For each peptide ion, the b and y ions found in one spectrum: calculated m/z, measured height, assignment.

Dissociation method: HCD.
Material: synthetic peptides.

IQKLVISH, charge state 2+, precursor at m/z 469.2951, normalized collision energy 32
156.077 999 y1
242.150 589 b2
243.109 949 y2
348.724 120 y6^2
356.193 599 y3
370.245 120 b3
412.753 80 y7^2
455.261 430 y4
483.329 140 b4
568.345 539 y5
582.397 80 b5
695.481 40 b6
696.440 909 y6
824.499 100 y7

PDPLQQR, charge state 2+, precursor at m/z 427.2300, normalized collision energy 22
175.119 10 y1
213.087 490 b2
303.178 20 y2
321.190 659 y5^2
378.704 70 y6^2
423.224 20 b4
431.236 60 y3
544.320 40 y4
641.373 999 y5
756.400 130 y6

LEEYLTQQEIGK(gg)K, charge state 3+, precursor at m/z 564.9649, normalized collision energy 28
147.113 120 y1
243.134 879 b2
280.182 70 y4^2
372.177 330 b3
389.251 200 y2
408.732 30 y6^2
446.272 999 y3
472.762 50 y7^2
523.285 250 y8^2
535.240 420 b4
559.356 919 y4
579.828 200 y9^2
648.324 340 b5
661.359 140 y10^2
688.399 889 y5
725.880 300 y11^2
749.372 150 b6
790.402 210 y12^2
816.457 589 y6
877.430 100 b7
944.516 180 y7
1005.489 90 b8
1045.564 380 y8
1134.531 80 b9
1158.648 90 y9

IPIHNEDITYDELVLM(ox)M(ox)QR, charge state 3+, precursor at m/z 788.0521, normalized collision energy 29
175.119 160 y1
211.144 30 b2
299.128 10 y4^2
303.178 90 y2
355.670 150 y5^2
405.204 130 y6^2
410.203 50 b7^2
450.213 220 y3
461.287 60 b4
461.746 80 y7^2
466.745 40 b8^2
517.269 90 b9^2
575.330 30 b5
597.248 569 y4
598.801 50 b10^2
656.314 609 b11^2
704.373 60 b6
710.332 999 y5
720.836 639 b12^2
777.378 80 b13^2
809.401 689 y6
819.400 290 b7
826.912 20 b14^2
922.485 170 y7
932.484 400 b8
1033.531 330 b9
1051.527 100 y8
1166.554 120 y9
1196.595 130 b10
1311.622 190 b11
1329.618 40 y10
1440.664 340 b12
1553.748 100 b13
1652.817 60 b14

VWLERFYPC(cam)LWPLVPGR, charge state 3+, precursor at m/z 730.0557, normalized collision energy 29
286.155 70 b2
319.703 170 y6^2
329.193 160 y3
412.742 70 y7^2
428.262 80 y4
541.346 80 y5
626.303 50 b9^2
638.398 999 y6
682.845 40 b10^2
775.884 40 b11^2
824.478 160 y7
895.464 50 y14^2
937.562 30 y8
952.006 140 y15^2
994.515 180 b7
1251.598 40 b9
1364.682 190 b10
1550.761 70 b11

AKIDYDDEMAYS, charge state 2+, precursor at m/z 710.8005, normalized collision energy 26
106.050 30 y1
200.139 40 b2
269.113 440 y2
313.223 10 b3
428.250 30 b4
475.709 20 b8^2
541.229 30 b9^2
576.747 50 b10^2
591.314 30 b5
658.279 30 b11^2
706.341 30 b6
821.368 40 b7
950.410 190 b8
1081.451 270 b9
1152.488 999 b10
1315.551 30 b11

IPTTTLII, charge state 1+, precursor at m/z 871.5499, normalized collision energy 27
211.144 90 b2
312.192 70 b3
413.239 70 b4
514.287 609 b5
627.371 999 b6
740.455 539 b7
758.466 120 y7

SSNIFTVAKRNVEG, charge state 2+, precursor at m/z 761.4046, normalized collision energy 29
175.071 50 b2
289.114 579 b3
402.198 430 b4
487.275 50 y9^2
549.267 90 b5
560.809 300 y10^2
574.294 250 y5
609.833 60 b11^2
617.351 210 y11^2
650.314 80 b6
659.367 160 b12^2
674.373 230 y12^2
702.389 190 y6
717.889 90 y13^2
723.889 200 b13^2
773.426 509 y7
872.495 360 y8
973.543 849 y9
1120.611 999 y10
1233.695 120 y11

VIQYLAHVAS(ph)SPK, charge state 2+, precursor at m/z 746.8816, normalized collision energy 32
147.113 490 y1
213.160 390 b2
244.166 599 y2
341.218 999 b3
504.282 320 b4
569.233 220 y5
576.776 90 y10^2
617.366 110 b5
640.805 130 y11^2
668.302 190 y6
697.347 320 y12^2
805.360 430 y7
825.462 230 b7
876.398 529 y8
989.482 400 y9
995.567 190 b9
1152.545 400 y10

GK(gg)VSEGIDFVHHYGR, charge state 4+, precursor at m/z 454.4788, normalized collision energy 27
175.119 70 y1
232.140 50 y2
300.167 170 b2
305.824 20 y7^3
308.158 40 b5^2
335.164 210 y5^2
344.167 30 y8^3
384.699 120 y6^2
395.204 120 y3
399.235 140 b3
400.868 30 y10^3
458.233 230 y7^2
486.267 50 b4
515.746 999 y8^2
532.263 300 y4
572.288 180 y9^2
600.799 669 y10^2
615.310 130 b5
665.320 190 y11^2
669.322 260 y5
672.331 300 b6
708.836 210 y12^2
758.371 40 y13^2
768.390 70 y6
915.458 60 y7
1030.485 50 y8

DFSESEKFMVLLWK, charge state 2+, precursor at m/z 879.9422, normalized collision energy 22
147.113 220 y1
333.192 879 y2
446.276 320 y3
559.360 290 y4
657.308 290 b11^2
658.429 140 y5
695.252 120 b6
705.378 190 y11^2
713.850 210 b12^2
748.895 480 y12^2
789.469 110 y6
806.889 190 b13^2
822.429 999 y13^2
936.538 400 y7
970.415 150 b8
1064.633 250 y8
1101.456 140 b9
1200.524 380 b10
1280.707 360 y10
1313.608 340 b11
1426.692 759 b12

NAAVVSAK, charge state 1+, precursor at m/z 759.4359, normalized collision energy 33
147.113 100 y1
186.087 330 b2
218.150 60 y2
257.124 939 b3
305.182 440 y3
356.193 999 b4
404.250 529 y4
455.261 170 b5
503.319 220 y5
542.293 70 b6
574.356 120 y6

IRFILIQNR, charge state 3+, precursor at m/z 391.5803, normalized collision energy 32
175.119 420 y1
270.192 190 b2
289.162 230 y2
417.220 999 y3
530.305 609 y4
530.325 579 y8^2
643.429 799 b5
756.513 40 b6